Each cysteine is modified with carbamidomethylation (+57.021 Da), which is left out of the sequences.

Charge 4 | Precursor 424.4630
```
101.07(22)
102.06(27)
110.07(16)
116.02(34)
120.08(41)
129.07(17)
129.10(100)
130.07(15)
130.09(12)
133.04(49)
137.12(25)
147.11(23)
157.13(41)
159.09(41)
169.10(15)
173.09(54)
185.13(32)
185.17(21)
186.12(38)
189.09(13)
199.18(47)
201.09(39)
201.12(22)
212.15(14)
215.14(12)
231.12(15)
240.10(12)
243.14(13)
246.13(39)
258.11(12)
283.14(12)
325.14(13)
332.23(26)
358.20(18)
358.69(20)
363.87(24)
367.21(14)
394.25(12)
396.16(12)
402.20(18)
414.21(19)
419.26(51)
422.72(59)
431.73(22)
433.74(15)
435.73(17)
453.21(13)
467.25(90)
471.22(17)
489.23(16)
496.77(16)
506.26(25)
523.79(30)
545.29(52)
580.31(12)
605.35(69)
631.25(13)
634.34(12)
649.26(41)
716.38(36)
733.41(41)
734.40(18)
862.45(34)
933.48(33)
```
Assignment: GKDTSCLAEQWSGKK
How sure: 0.99
Modifications: only the fixed ones; Molecular formula: C71H115N21O25S; Share of listed intensity explained: 68%; Bonds covered: 11 of 14; From protein: Protein canopy homolog 3 (CNPY3, Q9BT09); Position in protein: 201-215; Taxon: Homo sapiens
Peak identities:
129.10,y(1)-H2O+
467.25,y(8)++
605.35,y(5)+
422.72,y(7)-H2O++
173.09,internal-AE-CO
419.26,y(4)+
133.04,C(cam) immonium
649.26,b(6)+
157.13,internal-LA-CO
733.41,y(6)+
159.09,W immonium
201.09,internal-AE
186.12,b(2)+
716.38,y(6)-NH3+
862.45,y(7)+
933.48,y(8)+
185.13,internal-LA
523.79,y(9)++
102.06,E immonium
332.23,y(3)+
147.11,y(1)+
101.07,Q immonium
431.73,y(7)++
358.69,y(6)-NH3++
358.20,y(6)-H2O++
402.20,b(4)+
471.22,b(5)-H2O+
489.23,b(5)+
169.10,b(2)-NH3+
367.21,y(6)++
631.25,b(6)-H2O+
325.14,b(6)++
189.09,internal-TS
240.10,internal-EQ-H2O
130.09,y(1)-NH3+
283.14,b(3)-H2O+
258.11,internal-EQ

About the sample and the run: Species of origin: Homo sapiens. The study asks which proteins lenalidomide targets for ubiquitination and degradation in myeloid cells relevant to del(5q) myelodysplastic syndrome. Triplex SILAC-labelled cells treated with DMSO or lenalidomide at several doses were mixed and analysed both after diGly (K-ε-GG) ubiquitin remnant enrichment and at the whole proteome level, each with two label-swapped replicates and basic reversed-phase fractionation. Recorded for this sample: extract: whole proteome; method: triplex SILAC (light/medium/heavy), basic reversed-phase fractionation, Q Exactive; silac mix: light DMSO, medium lenalidomide 1 uM, heavy lenalidomide 10 uM; fraction: 22. The digestion used trypsin. Fragmentation was carried out by HCD.